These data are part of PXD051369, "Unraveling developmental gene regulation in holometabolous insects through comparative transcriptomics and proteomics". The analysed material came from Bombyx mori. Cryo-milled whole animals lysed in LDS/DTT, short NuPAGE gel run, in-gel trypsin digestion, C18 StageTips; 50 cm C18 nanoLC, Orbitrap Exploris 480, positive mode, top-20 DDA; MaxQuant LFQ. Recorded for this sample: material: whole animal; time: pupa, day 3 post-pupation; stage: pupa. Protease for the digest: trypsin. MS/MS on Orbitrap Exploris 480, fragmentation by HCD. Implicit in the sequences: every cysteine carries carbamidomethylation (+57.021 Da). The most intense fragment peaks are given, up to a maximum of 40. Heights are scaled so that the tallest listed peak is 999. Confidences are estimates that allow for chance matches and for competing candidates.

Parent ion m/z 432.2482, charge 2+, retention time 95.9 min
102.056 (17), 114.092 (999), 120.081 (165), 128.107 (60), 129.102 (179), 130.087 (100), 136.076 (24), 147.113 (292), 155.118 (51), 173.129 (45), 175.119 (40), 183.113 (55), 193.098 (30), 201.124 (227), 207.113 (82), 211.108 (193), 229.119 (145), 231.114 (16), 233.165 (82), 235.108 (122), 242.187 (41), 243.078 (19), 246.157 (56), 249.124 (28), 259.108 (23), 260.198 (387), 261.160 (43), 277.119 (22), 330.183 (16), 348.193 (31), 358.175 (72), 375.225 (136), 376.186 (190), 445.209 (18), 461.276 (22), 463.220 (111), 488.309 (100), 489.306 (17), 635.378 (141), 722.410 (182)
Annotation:
- a1, 114.092
- F immonium, 120.081
- y1-H2O, 129.102
- y1-NH3, 130.087
- y1, 147.113
- a2, 201.124
- int(SF-CO), 207.113
- b2-H2O, 211.108
- b2, 229.119
- int(FI-CO), 233.165
- int(SF), 235.108
- y2-H2O, 242.187
- y2, 260.198
- int(FI), 261.160
- a3, 348.193
- b3-H2O, 358.175
- y3, 375.225
- b3, 376.186
- int(SFID), 463.220
- y4, 488.309
- y5, 635.378
- y6, 722.410
Putative peptide: (ac)-VSFIDIK, probability 90%
Modified residues: acetylation on the N-terminus
Calculated mass: 862.4800 Da
Matched intensity: 88%
Bonds covered: 6 of 6
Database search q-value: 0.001
Species: Bombyx mori